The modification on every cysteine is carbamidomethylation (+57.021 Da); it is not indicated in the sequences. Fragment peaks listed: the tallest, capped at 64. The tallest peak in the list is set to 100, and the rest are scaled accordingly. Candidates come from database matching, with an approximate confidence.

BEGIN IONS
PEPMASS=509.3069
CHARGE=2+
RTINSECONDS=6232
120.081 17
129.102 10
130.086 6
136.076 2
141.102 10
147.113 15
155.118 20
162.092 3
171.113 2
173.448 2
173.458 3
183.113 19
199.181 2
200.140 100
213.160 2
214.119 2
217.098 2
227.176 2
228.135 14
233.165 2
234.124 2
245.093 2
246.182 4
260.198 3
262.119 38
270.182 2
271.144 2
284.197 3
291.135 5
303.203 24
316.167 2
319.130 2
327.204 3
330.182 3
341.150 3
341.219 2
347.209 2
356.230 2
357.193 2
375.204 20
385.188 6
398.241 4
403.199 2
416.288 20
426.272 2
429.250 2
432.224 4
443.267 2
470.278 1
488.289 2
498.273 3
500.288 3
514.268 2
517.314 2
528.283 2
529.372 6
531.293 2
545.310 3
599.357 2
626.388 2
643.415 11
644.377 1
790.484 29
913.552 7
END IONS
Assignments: {"200.140": "a2", "262.119": "int. FN", "790.484": "y7", "303.203": "y3", "375.204": "b3", "416.288": "y4", "120.081": "immonium F", "147.113": "y1", "228.135": "b2", "643.415": "y6", "129.102": "y1-H2O", "130.086": "y1-NH3", "529.372": "y5", "398.241": "int. NIIG", "246.182": "y2", "284.197": "int. IIG", "199.181": "int. II-CO", "341.219": "int. NII", "347.209": "a3", "626.388": "y6-NH3", "270.182": "int. IGV", "357.193": "b3-H2O", "227.176": "int. II", "488.289": "int. IFNI", "234.124": "int. FN-CO", "171.113": "int. IG"}
ID: NIFNIIGVK (0.99)
Formula: C48H80N12O12
Calculated monoisotopic mass: 1016.6019 Da
Explained intensity: 71%
Bonds covered: 7 of 8
Source protein: Transcription termination/antitermination protein NusG (nusG, D5RF69)
Order not shown by the fragments: N1-I2

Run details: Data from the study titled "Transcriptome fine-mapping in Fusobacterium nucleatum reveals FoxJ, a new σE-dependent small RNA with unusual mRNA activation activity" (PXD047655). This sample is of Fusobacterium nucleatum subsp. nucleatum ATCC 23726 origin. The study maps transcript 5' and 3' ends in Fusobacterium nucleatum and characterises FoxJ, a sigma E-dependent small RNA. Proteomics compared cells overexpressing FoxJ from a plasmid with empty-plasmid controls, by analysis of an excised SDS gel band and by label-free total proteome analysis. Sample conditions: strain: ATCC 23726; material: cells; genome: NZ_CP028109.1. Protein cleavage by trypsin. Acquired on Orbitrap Fusion with HCD.